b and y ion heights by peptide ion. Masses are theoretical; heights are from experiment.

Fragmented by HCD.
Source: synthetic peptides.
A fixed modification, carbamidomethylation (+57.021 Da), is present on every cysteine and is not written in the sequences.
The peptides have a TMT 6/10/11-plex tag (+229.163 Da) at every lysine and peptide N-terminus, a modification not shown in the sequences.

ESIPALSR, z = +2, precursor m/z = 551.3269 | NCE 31
  [175.119,78] = y1
  [262.151,8] = y2
  [359.213,36] = b1
  [375.235,3] = y3
  [446.245,33] = b2
  [543.325,60] = y5
  [559.329,100] = b3
  [656.409,14] = y6
  [727.419,83] = b5
  [743.441,48] = y7
  [840.503,46] = b6
  [927.535,29] = b7

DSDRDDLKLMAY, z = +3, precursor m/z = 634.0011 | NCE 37
  [182.081,19] = y1
  [253.118,12] = y2
  [345.197,23] = b1
  [352.182,9] = b4++
  [409.696,26] = b5++
  [432.229,7] = b2
  [467.209,100] = b6++
  [523.751,5] = b7++
  [547.256,43] = b3
  [677.374,34] = y9++
  [702.380,8] = b8++
  [703.357,3] = b4
  [758.922,8] = b9++
  [778.403,34] = y11++
  [818.384,4] = b5
  [824.442,4] = b10++
  [854.501,11] = y5
  [933.411,10] = b6
  [967.585,29] = y6
  [1046.495,8] = b7
  [1082.612,5] = y7
  [1197.639,5] = y8

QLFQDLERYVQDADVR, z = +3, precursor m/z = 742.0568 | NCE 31
  [175.119,5] = y1
  [274.187,81] = y2
  [358.229,3] = b1
  [460.251,8] = y4
  [630.351,3] = b8++
  [682.352,14] = y11++
  [861.467,14] = b5
  [882.960,19] = b12++
  [975.992,100] = b14++
  [1025.526,3] = b15++

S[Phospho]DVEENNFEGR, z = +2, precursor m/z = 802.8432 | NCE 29
  [175.119,30] = y1
  [232.140,100] = y2
  [361.183,12] = y3
  [397.169,43] = b1
  [508.251,18] = y4
  [512.195,72] = b2
  [611.264,33] = b3
  [622.294,15] = y5
  [736.337,58] = y6
  [740.307,39] = b4
  [865.380,47] = y7
  [869.349,20] = b5
  [983.392,11] = b6
  [994.422,43] = y8
  [1093.491,80] = y9
  [1097.435,10] = b7
  [1208.518,45] = y10
  [1373.546,12] = b9

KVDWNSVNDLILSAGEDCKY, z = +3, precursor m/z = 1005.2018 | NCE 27
  [401.265,12] = b3++
  [536.253,2] = y7++
  [539.339,2] = y2
  [579.769,2] = y8++
  [594.843,5] = b6++
  [636.311,8] = y9++
  [644.377,8] = b7++
  [699.370,8] = y3
  [701.398,5] = b8++
  [758.912,52] = b9++
  [814.397,10] = y4
  [815.454,83] = b10++
  [871.996,100] = b11++
  [928.538,55] = b12++
  [943.439,10] = y5
  [972.054,18] = b13++
  [1000.461,40] = y6
  [1007.572,8] = b14++
  [1036.083,5] = b15++
  [1071.498,20] = y7
  [1100.604,5] = b16++
  [1101.646,2] = b5
  [1158.118,2] = b17++
  [1158.530,38] = y8
  [1271.614,30] = y9
  [1384.698,8] = y10

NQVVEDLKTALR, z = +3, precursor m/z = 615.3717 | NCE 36
  [175.119,41] = y1
  [288.203,2] = y2
  [344.213,11] = b1
  [359.240,4] = y3
  [409.276,2] = y5++
  [460.288,5] = y4
  [465.819,100] = y6++
  [472.272,23] = b2
  [523.332,18] = y7++
  [571.340,21] = b3
  [587.853,4] = y8++
  [637.388,6] = y9++
  [670.409,11] = b4
  [686.922,5] = y10++
  [692.914,14] = b8++
  [743.438,9] = b9++
  [750.951,8] = y11++
  [778.956,18] = b10++
  [799.451,8] = b5
  [835.498,21] = b11++
  [914.478,24] = b6
  [930.630,2] = y6
  [1027.562,1] = b7
  [1045.657,2] = y7
  [1174.699,3] = y8
  [1273.768,2] = y9

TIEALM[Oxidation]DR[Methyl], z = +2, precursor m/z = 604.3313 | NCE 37
  [189.135,100] = y1
  [304.162,10] = y2
  [331.218,29] = b1
  [444.302,16] = b2
  [573.345,34] = b3
  [635.318,4] = y5
  [644.382,42] = b4
  [757.466,26] = b5
  [764.361,2] = y6
  [877.445,3] = y7
  [904.501,2] = b6
  [1019.528,3] = b7